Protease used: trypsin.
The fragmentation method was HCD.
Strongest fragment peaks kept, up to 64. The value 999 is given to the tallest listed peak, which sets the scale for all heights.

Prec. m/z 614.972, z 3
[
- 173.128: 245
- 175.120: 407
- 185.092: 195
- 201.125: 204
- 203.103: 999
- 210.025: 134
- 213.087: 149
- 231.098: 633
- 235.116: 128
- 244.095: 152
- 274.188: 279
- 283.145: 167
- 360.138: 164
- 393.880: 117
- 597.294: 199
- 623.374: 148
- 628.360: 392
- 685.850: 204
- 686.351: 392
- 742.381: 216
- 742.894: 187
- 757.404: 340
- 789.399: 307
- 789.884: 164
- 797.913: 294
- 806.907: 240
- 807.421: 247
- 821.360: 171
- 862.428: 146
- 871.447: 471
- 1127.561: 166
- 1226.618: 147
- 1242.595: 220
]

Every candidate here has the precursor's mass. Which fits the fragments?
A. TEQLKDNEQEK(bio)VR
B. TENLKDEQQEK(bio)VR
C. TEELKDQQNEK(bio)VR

Candidate C: TEELKDQQNEK(bio)VR. Matched b and y ions by option: 9 for A, 7 for B and 12 for C.

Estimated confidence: high, 90%
Labelled peaks:
| m/z | ion |
|---|---|
| 175.120 | y1+ |
| 203.103 | a2+ |
| 213.087 | b2-H2O+ |
| 231.098 | b2+ |
| 244.095 | int(DQ) |
| 274.188 | y2+ |
| 360.138 | b3+ |
| 628.360 | y3+ |
| 685.850 | y9++ |
| 742.381 | y10++ |
| 757.404 | y4+ |
| 797.913 | y11-H2O++ |
| 806.907 | y11++ |
| 862.428 | y12-H2O++ |
| 871.447 | y5+ |
| 1127.561 | y7+ |
| 1242.595 | y8+ |